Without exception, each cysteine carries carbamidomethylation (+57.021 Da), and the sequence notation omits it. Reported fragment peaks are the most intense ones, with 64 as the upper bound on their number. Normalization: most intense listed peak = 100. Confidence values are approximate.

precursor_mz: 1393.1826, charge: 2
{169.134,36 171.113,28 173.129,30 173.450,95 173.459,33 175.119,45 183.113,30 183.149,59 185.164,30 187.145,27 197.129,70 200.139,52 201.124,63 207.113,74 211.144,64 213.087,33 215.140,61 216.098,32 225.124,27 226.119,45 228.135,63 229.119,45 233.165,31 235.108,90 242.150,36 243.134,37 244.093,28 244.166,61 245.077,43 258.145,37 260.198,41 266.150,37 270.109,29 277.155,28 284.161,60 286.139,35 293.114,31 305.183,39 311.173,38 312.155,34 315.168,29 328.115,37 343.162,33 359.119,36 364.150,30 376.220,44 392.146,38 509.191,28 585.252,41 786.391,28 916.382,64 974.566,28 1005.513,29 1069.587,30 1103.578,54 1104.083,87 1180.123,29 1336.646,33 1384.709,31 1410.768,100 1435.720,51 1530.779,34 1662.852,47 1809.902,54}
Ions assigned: y2-H2O (200.14), y2-NH3 (201.12), a2 (207.11), internal GGI (228.14), b2 (235.11), internal PVS-H2O (266.15), internal PVS (284.16), y3 (305.18), internal DPV (312.16), b3 (364.15), y4 (376.22), internal YETD (509.19), y19 2+ (1005.51), y21 2+ (1103.58), y21 2+ isotope (1104.08), y12 (1336.65), y13 (1435.72), y14-H2O (1530.78), y16 (1662.85), y17 (1809.90)
Matches:
1. AYETDPVSIFGGIVAFNREVDEASAK 0.90
Modifications: none; Formula: C124H189N31O42; Monoisotopic mass: 2784.3606 Da; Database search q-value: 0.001; Source protein: Bifunctional purine biosynthesis protein PurH (purH, D5RA24); Position in protein: 288-313; Taxon: Fusobacterium nucleatum; Residues whose order the peaks leave open: A1-Y2, T4-D5, P6-V7, S8-I9, G11-I13, A15-E22, S24-K26

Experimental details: Sample origin: Fusobacterium nucleatum subsp. nucleatum ATCC 23726. Digestion protease: trypsin. Data were collected with HCD fragmentation on Orbitrap Fusion.